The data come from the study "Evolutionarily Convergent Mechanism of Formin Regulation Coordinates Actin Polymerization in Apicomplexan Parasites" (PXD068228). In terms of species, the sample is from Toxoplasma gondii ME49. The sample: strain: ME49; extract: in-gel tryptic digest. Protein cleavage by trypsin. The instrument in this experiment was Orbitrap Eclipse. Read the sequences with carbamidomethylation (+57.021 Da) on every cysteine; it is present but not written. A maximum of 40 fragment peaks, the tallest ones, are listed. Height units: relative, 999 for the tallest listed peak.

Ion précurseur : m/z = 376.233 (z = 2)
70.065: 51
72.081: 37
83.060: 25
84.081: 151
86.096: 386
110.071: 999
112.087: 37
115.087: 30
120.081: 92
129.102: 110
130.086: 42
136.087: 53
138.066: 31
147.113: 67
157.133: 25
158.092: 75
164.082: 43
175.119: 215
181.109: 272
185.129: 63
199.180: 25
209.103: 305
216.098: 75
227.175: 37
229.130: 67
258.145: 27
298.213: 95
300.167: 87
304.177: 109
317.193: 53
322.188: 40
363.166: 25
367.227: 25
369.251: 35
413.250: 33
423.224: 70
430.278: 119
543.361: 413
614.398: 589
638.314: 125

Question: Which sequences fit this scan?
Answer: HALLAAR
Certainty: 0.99

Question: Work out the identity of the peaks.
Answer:
110.071 → immonium H
614.398 → y6+
543.361 → y5+
86.096 → immonium L/I
209.103 → b2+
181.109 → a2+
175.119 → y1+
430.278 → y4+
304.177 → b3-H2O+
298.213 → ALL internal
300.167 → y3-NH3+
158.092 → y1-NH3+
229.130 → y2-NH3+
185.129 → AL internal
317.193 → y3+
322.188 → b3+
227.175 → LL internal
112.087 → immonium R-NH3
369.251 → ALLA internal
413.250 → y4-NH3+
367.227 → precursor-H2O++
157.133 → AL-CO internal
199.180 → LL-CO internal

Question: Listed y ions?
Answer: y1, y3, y4, y5 and y6.

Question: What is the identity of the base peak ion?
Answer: For m/z 110.071, the assignment is immonium H: the immonium ion of histidine.

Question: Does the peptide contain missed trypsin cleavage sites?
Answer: No, none.

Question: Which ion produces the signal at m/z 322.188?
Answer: For m/z 322.188, the assignment is b3+: the first 3 residues (HAL), charge 1+.